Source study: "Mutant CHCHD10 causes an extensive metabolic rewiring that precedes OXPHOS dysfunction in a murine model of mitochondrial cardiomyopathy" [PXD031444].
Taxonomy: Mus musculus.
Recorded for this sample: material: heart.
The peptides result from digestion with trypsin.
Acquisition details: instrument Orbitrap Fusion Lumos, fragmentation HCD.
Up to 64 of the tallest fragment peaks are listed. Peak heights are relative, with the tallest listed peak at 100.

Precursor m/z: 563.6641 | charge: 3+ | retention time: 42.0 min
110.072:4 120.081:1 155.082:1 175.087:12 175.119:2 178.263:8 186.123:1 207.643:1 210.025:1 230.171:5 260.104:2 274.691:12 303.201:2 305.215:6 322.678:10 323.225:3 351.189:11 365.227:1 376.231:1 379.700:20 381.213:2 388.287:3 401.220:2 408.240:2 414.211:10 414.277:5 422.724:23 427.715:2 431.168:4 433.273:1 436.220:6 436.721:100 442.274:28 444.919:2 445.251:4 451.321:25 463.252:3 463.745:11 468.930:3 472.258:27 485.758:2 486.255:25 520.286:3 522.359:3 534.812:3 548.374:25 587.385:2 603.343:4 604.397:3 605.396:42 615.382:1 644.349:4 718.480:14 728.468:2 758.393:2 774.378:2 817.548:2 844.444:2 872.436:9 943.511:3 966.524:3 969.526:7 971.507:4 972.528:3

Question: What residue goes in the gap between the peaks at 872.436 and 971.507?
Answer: Taking the difference yields 99.071, in agreement with valine (V), residue mass 99.068.

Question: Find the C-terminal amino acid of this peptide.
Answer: Lysine (K).

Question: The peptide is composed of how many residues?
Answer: 10 residues in total.

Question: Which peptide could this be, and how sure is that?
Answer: {"(+304.21)-HW(+15.99)GGNVLGPK(+304.21)": "very likely, 90%"}

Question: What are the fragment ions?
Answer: 110.072 is imm. H, 155.082 is GP internal, 260.104 is W(+15.99)G internal, 274.691 is y2^2+, 303.201 is y3^2+, 305.215 is cleaved tag, 322.678 is b2^2+, 351.189 is b3^2+, 379.700 is b4^2+, 414.277 is a1, 427.715 is b5-H2O^2+, 431.168 is W(+15.99)GGN internal, 436.721 is b5^2+, 442.274 is b1, 451.321 is y1, 486.255 is b6^2+, 548.374 is y2, 587.385 is y3-H2O, 605.396 is y3, 644.349 is b2, 718.480 is y4, 758.393 is b4, 817.548 is y5, 844.444 is a5, 872.436 is b5, 943.511 is a6, 971.507 is b6

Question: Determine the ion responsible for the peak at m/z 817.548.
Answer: The ion at m/z 817.548 is y5, corresponding to the last 5 residues (VLGPK), charge 1+.

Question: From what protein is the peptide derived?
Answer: Large ribosomal subunit protein eL8 (Rpl7a, P12970), residues 236 to 245; number of other genes with the same peptide: 1.